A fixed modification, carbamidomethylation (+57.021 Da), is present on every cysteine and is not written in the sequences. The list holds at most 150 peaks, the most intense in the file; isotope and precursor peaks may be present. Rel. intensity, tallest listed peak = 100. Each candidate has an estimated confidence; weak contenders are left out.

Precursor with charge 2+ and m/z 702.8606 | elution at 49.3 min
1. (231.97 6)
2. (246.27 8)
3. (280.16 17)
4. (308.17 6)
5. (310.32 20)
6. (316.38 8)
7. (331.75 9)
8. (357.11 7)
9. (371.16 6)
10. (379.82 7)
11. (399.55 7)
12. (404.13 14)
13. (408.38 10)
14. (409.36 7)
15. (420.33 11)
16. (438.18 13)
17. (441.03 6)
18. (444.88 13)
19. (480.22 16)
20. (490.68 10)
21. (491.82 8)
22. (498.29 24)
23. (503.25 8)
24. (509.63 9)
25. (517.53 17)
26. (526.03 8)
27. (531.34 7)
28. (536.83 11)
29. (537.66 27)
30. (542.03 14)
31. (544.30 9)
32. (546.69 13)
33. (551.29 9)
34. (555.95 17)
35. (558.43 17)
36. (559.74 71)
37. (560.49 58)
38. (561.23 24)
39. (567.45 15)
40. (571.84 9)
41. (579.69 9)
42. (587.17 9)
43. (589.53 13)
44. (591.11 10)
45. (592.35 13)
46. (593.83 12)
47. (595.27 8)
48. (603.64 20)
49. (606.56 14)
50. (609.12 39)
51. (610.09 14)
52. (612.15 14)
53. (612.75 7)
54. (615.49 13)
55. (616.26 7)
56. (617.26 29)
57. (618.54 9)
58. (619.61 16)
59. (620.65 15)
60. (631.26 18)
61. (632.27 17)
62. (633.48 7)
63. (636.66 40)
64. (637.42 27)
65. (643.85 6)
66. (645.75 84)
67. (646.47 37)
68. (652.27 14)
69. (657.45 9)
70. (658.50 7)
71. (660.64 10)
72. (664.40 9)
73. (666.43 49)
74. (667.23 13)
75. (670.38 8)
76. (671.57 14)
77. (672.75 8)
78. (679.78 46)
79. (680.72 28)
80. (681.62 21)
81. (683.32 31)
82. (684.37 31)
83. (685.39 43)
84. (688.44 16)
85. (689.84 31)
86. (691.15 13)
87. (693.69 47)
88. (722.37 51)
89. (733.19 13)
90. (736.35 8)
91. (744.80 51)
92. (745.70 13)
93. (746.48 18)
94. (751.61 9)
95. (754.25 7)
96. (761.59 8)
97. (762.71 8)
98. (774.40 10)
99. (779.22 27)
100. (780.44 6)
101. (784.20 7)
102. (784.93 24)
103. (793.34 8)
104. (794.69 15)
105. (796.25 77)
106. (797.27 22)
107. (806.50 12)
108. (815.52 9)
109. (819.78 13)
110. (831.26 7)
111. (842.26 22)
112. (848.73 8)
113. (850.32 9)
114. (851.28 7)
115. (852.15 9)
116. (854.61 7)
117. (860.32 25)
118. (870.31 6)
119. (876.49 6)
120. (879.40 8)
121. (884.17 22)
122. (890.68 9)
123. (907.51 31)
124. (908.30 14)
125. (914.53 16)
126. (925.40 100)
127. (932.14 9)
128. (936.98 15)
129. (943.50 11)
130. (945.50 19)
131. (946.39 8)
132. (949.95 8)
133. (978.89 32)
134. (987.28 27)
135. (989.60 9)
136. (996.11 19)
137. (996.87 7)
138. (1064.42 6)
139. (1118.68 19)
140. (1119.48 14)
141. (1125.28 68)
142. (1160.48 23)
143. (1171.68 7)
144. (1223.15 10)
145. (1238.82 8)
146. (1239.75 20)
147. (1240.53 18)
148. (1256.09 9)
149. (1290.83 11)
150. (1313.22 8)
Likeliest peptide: LGDVLNALEAENF
Posterior probability: 99%
Share of listed intensity explained: 22%
Backbone bonds with an ion: 6 of 12
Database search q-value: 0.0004
Organism: Acetobacterium wieringae
Termini: one end was not made by the enzyme
Annotated peaks: 280.16 y2+; 609.12 y5+; 722.37 y6+; 793.34 y7+; 907.51 y8+; 498.29 b5+; 612.15 b6+; 683.32 b7+; 796.25 b8+; 925.40 b9+; 1125.28 b11+; 595.27 b6-NH3+; 357.11 a4+; 480.22 y4+ or b5-H2O+; 693.69 parent-H2O++; 610.09 y5+ isotope; 797.27 b8+ isotope

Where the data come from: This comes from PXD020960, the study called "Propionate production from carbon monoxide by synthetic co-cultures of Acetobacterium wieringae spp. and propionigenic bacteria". The study covers Acetobacterium wieringae and Anaerotignum neopropionicum DSM 3847. The sample: strain: Acetobacterium wieringae strain JM + Anaerotignum neopropionicum DSM 3847; material: cell pellet; treatment: carbon monoxide with 20 mM acetate; medium: basal medium with 1 mM formate, 0.1 g/L yeast extract, 20 mM acetate, CO/N2/CO2 (50:30:20) headspace; time: day 15; extract: SDS lysate, in-gel trypsin digest; fraction: gel slice 3. Enzyme used for proteolysis: trypsin. Instrument and fragmentation method: LTQ Orbitrap, CID. Fragment tolerance: 0.5 m/z.